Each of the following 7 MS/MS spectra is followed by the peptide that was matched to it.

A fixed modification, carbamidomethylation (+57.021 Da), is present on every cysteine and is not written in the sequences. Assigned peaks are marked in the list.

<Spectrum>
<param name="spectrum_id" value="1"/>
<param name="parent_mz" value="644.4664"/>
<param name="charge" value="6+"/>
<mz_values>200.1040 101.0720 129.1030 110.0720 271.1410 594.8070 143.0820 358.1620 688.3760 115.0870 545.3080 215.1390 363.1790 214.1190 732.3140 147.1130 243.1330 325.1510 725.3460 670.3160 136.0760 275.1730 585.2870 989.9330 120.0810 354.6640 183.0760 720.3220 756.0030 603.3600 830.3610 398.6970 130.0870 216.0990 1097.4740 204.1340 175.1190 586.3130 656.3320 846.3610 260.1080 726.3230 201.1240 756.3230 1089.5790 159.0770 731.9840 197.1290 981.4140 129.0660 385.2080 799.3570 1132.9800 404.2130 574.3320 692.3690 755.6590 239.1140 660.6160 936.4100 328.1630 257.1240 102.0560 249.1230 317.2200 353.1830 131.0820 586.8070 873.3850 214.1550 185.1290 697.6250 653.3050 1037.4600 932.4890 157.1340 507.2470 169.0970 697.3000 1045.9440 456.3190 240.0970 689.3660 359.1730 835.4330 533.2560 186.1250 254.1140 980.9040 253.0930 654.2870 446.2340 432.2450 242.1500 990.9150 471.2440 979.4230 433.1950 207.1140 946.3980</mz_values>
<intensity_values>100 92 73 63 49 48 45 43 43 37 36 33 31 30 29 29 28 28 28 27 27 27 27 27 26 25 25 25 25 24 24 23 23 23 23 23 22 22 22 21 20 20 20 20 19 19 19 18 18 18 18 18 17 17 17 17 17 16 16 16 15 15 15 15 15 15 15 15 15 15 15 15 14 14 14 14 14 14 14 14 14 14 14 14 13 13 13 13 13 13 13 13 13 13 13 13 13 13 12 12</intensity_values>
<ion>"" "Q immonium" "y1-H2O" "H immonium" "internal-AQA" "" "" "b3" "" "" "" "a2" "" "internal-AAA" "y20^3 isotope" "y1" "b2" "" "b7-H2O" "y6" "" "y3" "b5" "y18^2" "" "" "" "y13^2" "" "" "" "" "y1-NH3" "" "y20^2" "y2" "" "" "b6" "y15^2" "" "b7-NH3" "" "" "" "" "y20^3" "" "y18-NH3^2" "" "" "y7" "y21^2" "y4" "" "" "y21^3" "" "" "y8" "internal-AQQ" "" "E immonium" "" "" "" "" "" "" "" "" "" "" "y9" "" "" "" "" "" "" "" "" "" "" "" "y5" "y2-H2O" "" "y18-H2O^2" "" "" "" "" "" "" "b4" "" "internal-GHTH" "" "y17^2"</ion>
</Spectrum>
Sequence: IEDLNASAQAAAAQQLASQSAEHDHAGHTHEHEEAGK picked at isotope +2
Probability: 85%
Other contenders: IEDLNASAQAAAAQ(+0.98)QLASQSAEHDHAGHTHEHEEAGK picked at isotope +1 (5%)
Either deamidation, or the instrument picked a heavier isotope.
Elemental formula: C158H243N53O61; Monoisotopic mass: 3858.7542 Da; Precursor neutral mass: 3860.755 Da (M+2 peak); Order not shown by the fragments: I1-E2, S7-L16, S18-Q19, A21-E22, H23-D24, H25-H28

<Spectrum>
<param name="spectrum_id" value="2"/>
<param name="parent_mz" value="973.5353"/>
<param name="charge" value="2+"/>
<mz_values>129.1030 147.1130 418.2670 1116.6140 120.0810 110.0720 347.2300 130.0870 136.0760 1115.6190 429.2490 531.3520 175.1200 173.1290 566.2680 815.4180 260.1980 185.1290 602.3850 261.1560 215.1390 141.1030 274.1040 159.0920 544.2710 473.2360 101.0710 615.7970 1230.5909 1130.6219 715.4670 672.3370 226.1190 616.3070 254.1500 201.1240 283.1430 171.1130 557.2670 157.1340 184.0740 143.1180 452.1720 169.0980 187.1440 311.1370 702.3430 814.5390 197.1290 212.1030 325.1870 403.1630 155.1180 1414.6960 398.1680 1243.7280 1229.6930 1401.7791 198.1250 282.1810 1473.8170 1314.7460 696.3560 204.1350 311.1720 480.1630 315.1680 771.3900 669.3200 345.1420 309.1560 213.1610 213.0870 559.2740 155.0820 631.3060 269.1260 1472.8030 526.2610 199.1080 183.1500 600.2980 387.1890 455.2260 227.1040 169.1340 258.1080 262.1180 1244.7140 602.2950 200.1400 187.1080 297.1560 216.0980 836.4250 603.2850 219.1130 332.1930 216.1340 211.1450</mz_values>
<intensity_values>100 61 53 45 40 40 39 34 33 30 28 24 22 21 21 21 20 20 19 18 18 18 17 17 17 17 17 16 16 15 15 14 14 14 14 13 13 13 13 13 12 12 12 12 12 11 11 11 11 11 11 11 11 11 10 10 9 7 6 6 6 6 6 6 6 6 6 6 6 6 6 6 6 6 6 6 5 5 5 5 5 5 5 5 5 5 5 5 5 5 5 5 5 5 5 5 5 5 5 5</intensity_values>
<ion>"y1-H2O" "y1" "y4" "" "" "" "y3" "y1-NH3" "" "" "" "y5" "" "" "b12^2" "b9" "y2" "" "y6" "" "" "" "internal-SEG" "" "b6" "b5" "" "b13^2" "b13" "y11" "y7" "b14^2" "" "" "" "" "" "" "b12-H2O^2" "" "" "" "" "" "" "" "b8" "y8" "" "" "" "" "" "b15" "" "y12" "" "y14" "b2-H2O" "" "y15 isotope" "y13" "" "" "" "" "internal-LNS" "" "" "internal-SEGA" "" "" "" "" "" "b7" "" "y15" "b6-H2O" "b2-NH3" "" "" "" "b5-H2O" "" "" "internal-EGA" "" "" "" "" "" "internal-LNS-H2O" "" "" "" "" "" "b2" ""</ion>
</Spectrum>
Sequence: KSEGAASALNSDVLAIASLK picked at isotope +1
Probability: 99%
Elemental formula: C83H145N23O30; Monoisotopic mass: 1944.0528 Da; Precursor neutral mass: 1945.056 Da (M+1 peak); Order not shown by the fragments: K1-S2, E3-A5, N10-D12

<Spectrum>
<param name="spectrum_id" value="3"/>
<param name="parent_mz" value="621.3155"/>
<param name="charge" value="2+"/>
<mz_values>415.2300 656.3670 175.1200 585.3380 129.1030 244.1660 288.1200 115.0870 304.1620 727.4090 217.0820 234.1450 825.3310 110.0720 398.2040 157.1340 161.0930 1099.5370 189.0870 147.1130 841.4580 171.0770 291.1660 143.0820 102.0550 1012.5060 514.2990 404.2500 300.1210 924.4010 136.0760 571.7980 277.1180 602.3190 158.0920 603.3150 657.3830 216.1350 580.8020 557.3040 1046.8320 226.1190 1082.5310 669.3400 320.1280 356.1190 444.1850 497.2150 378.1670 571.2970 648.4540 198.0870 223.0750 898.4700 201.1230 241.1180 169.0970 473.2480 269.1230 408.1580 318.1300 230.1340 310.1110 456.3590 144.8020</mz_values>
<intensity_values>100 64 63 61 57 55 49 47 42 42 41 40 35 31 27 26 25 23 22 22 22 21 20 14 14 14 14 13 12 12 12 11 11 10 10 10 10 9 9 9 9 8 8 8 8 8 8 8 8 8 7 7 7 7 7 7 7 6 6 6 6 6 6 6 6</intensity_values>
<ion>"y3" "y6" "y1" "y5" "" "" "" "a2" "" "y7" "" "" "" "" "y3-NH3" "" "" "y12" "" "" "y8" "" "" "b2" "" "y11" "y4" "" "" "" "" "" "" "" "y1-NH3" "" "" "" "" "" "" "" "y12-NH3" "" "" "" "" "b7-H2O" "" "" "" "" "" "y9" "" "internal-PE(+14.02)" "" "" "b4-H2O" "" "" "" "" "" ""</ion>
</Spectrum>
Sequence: AASGGGNAAAVPE(+14.02)R
Probability: 90%
Elemental formula: C50H84N18O19; Monoisotopic mass: 1240.6160 Da; Precursor neutral mass: 1240.616 Da; Order not shown by the fragments: P12-E13

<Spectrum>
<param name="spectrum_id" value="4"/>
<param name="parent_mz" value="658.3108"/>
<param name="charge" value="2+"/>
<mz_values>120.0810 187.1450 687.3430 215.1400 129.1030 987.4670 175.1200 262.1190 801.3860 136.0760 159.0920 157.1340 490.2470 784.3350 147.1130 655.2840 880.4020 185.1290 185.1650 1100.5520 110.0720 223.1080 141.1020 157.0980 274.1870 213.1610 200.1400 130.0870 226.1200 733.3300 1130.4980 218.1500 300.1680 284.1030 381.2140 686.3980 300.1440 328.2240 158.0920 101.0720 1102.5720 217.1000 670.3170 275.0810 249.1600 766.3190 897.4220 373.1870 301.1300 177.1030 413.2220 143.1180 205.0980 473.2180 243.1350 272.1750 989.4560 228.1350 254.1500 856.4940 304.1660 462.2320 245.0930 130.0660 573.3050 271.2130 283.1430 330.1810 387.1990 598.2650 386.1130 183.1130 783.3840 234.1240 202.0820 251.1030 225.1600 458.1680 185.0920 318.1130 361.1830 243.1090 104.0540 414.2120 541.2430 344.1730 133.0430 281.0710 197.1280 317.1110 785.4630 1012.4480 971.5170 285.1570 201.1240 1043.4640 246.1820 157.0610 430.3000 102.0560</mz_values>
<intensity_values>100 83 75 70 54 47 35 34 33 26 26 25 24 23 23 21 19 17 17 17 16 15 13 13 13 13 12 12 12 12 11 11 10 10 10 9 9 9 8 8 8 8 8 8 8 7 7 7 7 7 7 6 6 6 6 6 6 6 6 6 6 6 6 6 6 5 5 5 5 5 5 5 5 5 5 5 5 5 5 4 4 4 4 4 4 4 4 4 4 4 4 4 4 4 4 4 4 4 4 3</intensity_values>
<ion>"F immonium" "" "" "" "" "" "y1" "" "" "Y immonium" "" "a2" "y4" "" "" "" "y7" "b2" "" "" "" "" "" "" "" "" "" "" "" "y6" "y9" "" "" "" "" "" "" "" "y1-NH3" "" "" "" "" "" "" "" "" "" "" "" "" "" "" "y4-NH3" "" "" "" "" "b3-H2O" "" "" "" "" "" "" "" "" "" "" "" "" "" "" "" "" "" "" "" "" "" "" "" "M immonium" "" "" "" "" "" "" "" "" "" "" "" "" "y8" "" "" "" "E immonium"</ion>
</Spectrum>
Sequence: ALSYFNEPSMR picked at isotope +1
Probability: 90%
Elemental formula: C58H87N15O18S; Monoisotopic mass: 1313.6074 Da; Precursor neutral mass: 1314.607 Da (M+1 peak); Order not shown by the fragments: A1-L2, N6-E7, P8-M10

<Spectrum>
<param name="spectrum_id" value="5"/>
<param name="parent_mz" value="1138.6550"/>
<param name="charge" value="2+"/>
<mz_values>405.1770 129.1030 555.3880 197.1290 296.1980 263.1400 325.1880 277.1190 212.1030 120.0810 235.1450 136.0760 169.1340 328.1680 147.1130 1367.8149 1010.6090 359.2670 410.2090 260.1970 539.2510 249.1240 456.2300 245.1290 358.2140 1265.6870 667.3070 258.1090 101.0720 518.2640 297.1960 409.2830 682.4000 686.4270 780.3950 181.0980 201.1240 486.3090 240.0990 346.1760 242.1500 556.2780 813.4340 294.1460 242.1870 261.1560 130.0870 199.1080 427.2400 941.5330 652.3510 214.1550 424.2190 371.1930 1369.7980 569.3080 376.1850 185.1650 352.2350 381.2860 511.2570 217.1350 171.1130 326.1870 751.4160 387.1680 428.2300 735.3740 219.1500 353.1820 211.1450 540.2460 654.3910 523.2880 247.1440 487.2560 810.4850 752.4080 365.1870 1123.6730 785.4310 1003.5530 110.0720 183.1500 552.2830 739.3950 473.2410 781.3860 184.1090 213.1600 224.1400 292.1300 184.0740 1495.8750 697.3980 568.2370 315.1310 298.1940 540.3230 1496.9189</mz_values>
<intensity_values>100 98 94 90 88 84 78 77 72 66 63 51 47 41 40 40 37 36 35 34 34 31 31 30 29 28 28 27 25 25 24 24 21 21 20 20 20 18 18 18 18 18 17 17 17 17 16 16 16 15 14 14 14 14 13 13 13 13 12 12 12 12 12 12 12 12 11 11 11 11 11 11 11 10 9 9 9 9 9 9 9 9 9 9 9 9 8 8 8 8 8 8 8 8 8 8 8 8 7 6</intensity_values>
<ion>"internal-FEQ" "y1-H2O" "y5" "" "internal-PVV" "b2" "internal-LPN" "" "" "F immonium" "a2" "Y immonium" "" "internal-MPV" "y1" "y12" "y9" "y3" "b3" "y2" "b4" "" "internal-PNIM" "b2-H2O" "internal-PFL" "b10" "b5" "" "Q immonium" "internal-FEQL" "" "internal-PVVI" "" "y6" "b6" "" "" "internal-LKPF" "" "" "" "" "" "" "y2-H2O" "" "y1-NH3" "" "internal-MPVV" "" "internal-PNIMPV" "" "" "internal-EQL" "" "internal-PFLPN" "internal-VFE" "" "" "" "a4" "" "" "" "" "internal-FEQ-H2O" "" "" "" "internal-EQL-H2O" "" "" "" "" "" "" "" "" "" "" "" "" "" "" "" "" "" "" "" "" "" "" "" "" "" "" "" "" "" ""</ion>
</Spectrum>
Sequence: YVFEQLKPFLPNIMPVVIK picked at isotope +1
Probability: 99%
Elemental formula: C112H175N23O25S; Monoisotopic mass: 2274.2850 Da; Precursor neutral mass: 2275.295 Da (M+1 peak); Order not shown by the fragments: Y1-V2, P8-L10, P11-I13, P15-V16

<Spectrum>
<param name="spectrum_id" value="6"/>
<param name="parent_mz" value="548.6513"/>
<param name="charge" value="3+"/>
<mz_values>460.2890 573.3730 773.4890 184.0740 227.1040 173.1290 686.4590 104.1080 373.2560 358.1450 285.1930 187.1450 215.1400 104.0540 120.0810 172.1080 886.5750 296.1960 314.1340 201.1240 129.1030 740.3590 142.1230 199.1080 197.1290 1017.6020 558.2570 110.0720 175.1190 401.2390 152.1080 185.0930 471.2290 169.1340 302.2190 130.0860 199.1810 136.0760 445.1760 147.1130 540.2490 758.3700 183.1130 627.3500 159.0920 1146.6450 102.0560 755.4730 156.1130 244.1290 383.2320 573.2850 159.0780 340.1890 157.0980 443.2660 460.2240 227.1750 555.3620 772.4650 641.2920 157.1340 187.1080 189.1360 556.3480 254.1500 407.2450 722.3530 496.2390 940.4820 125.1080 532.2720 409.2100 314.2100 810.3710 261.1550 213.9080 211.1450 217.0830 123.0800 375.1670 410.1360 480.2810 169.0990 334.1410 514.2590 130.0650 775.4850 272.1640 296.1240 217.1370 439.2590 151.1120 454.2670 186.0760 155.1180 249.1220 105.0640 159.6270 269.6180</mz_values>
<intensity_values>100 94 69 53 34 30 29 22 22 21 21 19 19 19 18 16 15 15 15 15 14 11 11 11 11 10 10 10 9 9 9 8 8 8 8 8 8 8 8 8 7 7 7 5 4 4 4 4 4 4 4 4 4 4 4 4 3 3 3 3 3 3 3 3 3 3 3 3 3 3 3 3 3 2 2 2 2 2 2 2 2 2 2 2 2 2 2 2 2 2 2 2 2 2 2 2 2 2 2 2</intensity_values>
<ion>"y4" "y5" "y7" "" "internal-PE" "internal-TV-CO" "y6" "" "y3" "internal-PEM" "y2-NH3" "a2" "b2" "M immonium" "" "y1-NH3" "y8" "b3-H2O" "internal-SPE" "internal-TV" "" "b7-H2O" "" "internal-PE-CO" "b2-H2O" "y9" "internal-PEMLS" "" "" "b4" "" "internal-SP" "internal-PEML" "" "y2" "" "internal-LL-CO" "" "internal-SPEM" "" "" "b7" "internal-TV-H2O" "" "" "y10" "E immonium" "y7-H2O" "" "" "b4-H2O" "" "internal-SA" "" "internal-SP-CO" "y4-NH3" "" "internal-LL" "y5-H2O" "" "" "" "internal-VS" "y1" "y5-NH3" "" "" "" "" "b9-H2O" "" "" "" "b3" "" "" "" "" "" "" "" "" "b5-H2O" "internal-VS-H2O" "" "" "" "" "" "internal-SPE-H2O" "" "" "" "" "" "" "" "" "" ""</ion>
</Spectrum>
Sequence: LTVSPEMLSLLSALR(+14.02)
Probability: 85%
Elemental formula: C73H130N18O22S; Monoisotopic mass: 1642.9328 Da; Precursor neutral mass: 1642.932 Da; Order not shown by the fragments: L1-T2

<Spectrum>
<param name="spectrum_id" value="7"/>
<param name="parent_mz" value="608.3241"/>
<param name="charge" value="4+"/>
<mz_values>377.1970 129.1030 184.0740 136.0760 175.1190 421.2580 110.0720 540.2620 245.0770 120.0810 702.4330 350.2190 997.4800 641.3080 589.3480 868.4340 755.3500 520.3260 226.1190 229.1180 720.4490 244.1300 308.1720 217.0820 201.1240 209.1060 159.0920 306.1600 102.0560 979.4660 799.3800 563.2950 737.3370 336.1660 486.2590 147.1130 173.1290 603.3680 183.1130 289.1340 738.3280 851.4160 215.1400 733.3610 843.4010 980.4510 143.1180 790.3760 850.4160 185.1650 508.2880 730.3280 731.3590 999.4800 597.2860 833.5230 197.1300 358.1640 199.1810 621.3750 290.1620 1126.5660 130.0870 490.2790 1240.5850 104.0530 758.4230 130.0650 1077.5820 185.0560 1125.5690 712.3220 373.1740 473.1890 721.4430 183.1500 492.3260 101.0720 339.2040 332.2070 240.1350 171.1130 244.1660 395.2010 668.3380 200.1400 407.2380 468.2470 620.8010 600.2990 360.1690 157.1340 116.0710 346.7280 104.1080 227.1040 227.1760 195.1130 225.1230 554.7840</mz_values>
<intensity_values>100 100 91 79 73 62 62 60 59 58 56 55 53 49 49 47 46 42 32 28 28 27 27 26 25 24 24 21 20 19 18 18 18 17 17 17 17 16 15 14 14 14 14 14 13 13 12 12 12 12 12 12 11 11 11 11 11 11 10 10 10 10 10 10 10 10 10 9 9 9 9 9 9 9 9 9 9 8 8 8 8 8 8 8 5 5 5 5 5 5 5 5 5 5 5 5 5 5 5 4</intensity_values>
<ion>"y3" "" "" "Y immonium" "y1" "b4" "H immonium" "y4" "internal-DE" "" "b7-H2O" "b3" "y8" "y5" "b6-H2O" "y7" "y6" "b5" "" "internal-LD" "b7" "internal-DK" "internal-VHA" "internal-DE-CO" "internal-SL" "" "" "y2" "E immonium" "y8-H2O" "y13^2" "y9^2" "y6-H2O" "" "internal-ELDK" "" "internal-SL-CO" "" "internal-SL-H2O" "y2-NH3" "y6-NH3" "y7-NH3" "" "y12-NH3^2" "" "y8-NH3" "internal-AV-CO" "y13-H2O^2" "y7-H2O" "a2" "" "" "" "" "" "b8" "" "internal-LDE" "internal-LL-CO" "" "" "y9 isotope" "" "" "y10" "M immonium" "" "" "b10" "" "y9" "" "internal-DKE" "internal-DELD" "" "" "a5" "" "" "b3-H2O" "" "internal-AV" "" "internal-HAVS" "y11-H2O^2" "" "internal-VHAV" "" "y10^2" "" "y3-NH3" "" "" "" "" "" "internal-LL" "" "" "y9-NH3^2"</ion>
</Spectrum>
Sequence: IVHAVSLLDELDKELNTYAMR
Probability: 99%
Elemental formula: C107H176N28O34S; Monoisotopic mass: 2429.2624 Da; Precursor neutral mass: 2429.267 Da; Peptide ends: one end was not made by the enzyme; Order not shown by the fragments: I1-H3, S6-L7, D9-E10

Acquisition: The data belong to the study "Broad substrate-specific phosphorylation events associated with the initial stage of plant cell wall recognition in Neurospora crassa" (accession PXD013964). Source organism: Neurospora crassa. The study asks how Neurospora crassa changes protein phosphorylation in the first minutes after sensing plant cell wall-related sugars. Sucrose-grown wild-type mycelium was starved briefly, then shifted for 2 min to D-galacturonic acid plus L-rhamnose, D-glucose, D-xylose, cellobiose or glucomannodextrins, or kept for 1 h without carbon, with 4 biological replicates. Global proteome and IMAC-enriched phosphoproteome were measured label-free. Recorded for this sample: strain: FGSC 2489; genotype: wild type; medium: Vogel's salts, pre-grown on 2% sucrose; treatment: cellobiose; dose: 0.5%; time: 2 minute. The protein sample was treated with trypsin for digestion. Which instrument? Q Exactive.